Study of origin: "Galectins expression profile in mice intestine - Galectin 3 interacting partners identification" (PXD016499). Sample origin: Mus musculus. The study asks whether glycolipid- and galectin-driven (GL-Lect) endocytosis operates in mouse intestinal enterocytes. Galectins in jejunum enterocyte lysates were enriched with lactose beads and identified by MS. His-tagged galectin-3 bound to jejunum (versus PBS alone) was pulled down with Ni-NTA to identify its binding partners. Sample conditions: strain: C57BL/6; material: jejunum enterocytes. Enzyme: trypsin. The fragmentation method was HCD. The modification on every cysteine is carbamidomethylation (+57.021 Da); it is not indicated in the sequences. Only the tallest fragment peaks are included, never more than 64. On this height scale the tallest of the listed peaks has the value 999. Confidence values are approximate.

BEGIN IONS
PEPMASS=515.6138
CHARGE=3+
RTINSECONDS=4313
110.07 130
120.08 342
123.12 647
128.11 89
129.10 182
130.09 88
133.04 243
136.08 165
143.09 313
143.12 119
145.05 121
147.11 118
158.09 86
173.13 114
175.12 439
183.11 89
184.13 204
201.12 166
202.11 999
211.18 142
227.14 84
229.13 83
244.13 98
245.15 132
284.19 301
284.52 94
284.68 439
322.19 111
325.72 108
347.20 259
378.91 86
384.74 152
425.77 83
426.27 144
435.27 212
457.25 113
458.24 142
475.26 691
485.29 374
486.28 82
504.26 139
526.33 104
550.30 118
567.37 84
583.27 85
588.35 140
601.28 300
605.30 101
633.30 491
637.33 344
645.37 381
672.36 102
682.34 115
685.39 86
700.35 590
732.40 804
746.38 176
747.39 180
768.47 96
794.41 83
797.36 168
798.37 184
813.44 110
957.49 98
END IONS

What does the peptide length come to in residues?
Residue count: 14.

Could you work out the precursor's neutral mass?
(m/z − 1.00728) × 3 = 1543.820 Da.

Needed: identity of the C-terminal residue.
R (arginine).

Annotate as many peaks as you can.
y1: 175.12
y3: 347.20
y4: 475.26
y6: 645.37
y7: 732.40
b2: 244.13
b5: 601.28
b6: 700.35
b7: 813.44
b9: 957.49
y1-NH3: 158.09
y2-NH3: 229.13
y4-H2O: 457.25
y4-NH3: 458.24
b5-H2O: 583.27
b6-H2O: 682.34
a6: 672.36

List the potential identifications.
KDIEDVLSGIQTAR
Posterior probability: 99%
Probable co-eluting peptide: ARFEELCSDLFR, charge 3, m/z 514.92; its peaks: y2 322.19, y3 435.27, b4 504.26, y4 550.30, b5 633.30, y5 637.33, b6 746.38, y6 797.36